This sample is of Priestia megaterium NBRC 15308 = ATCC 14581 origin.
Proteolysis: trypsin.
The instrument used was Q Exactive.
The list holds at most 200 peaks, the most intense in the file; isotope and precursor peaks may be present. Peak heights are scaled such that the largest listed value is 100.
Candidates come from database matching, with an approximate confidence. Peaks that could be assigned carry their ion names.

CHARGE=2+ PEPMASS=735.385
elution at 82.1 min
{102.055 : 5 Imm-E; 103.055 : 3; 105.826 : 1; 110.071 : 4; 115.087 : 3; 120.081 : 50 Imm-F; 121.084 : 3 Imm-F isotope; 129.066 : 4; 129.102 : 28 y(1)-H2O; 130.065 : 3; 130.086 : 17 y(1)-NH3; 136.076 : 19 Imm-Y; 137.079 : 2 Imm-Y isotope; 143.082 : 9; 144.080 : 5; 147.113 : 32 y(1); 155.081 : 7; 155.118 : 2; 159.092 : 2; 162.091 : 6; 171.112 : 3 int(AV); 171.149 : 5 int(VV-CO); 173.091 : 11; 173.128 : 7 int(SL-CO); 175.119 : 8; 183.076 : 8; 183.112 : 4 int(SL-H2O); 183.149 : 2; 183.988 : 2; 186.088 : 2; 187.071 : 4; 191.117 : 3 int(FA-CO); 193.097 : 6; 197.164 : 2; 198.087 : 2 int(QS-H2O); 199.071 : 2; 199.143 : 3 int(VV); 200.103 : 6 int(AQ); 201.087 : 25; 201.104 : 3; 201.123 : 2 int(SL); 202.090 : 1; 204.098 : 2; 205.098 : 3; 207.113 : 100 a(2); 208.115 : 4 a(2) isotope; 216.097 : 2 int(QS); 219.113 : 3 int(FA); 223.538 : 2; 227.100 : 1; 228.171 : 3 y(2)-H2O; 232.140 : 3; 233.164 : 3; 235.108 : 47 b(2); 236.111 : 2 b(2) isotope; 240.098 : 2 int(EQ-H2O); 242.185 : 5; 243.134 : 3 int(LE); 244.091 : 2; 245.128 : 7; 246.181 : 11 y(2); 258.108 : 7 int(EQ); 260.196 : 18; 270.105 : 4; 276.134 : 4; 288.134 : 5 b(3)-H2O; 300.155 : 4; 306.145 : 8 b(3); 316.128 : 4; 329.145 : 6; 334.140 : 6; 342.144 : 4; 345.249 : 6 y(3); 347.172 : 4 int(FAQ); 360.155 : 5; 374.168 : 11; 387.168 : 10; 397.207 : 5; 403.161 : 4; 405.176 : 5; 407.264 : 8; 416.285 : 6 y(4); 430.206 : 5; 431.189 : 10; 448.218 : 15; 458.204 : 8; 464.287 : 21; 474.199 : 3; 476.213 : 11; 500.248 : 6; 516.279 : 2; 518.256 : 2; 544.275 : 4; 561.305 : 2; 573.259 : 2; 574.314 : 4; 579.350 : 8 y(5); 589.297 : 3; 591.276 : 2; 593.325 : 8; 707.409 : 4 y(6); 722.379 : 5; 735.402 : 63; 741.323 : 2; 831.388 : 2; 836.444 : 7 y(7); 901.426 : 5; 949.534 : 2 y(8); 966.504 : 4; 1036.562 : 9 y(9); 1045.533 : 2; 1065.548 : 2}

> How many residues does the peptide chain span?
Residue count: 13.

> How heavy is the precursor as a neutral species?
1468.755 Da, calculated as (m/z − 1.00728) × 2.

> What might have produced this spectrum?
SFAQSLEQYAVVK [0.99]

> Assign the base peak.
The ion observed at m/z 207.113 is a(2). It represents the first 2 residues (SF), charge 1+, minus CO.

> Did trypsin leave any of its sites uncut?
The peptide contains none.